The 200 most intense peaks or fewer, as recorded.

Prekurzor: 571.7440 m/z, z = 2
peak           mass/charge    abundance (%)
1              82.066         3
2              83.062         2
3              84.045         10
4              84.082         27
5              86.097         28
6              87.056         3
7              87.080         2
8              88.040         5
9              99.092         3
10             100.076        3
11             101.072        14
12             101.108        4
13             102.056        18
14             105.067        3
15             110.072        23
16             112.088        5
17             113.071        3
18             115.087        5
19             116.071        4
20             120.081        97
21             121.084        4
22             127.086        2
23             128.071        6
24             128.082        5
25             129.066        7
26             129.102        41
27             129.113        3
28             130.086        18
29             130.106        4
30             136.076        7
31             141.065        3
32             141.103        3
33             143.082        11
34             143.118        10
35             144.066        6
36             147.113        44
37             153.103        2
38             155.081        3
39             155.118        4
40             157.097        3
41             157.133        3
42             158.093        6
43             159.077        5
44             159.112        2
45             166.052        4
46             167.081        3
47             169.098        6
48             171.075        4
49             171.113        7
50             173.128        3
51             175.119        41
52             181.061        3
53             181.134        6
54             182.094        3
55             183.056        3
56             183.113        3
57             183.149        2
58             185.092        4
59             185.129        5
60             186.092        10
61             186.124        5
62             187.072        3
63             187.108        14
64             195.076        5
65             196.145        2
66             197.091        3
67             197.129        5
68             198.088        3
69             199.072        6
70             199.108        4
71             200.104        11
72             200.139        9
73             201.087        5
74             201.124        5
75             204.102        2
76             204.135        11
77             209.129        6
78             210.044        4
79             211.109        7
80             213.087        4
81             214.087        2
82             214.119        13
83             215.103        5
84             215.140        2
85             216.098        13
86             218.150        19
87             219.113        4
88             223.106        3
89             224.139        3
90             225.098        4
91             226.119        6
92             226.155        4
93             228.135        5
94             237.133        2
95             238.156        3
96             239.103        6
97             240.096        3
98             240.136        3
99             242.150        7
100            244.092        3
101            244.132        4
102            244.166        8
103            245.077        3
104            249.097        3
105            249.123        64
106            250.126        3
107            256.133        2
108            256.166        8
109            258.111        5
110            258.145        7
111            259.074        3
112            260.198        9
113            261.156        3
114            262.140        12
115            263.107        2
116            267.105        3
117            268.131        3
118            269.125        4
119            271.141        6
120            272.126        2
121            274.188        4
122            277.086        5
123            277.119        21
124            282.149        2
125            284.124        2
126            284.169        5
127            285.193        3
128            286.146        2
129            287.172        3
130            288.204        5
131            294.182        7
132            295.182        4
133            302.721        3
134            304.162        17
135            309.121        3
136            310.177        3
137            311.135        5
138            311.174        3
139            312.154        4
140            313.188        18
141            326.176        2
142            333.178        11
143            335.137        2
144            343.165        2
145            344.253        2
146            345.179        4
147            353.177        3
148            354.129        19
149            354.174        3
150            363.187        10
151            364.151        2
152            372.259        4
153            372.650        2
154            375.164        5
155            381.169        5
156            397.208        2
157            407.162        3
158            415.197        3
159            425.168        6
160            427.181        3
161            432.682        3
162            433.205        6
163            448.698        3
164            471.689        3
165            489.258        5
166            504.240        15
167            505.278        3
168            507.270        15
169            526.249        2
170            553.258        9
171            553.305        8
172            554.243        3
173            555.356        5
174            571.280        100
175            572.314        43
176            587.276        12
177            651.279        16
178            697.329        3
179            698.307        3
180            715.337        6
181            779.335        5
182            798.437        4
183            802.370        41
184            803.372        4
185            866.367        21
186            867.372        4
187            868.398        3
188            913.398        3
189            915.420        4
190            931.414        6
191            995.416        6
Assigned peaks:
mz,ion
175.12,y1
304.16,y2
433.21,y3
504.24,y4
651.28,y5
779.34,y6
866.37,y7
995.42,y8
277.12,b2
364.15,b3
158.09,y1-NH3
415.20,y3-H2O
587.28,y5-CH4SO
715.34,y6-CH4SO
381.17,y6-H2O²⁺
802.37,y7-CH4SO
931.41,y8-CH4SO
249.12,a2
84.05,E-H2O immonium
101.07,Q immonium
102.06,E immonium
112.09,R-NH3 immonium
120.08,F immonium
129.11,R immonium
121.08,F immonium iso1
250.13,a2 iso1
803.37,y7-CH4SO iso1
867.37,y7 iso1
Proposed peptide: FESQM[+15.9949]AEER, confident, 99%
Modifications: oxidation on M5
Precursor mass error: +2.2 ppm
Share of listed intensity explained: 30%
Bond coverage: 8 of 8
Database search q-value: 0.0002
Protein match: Myosin-11 (nmy-1, Q20641)

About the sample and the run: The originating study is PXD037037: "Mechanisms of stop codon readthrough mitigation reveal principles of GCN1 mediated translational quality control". The study covers Caenorhabditis elegans and Homo sapiens. Proteins were cut into peptides with trypsin. Mass spectrometer: Q Exactive HF. Fragmentation method: HCD.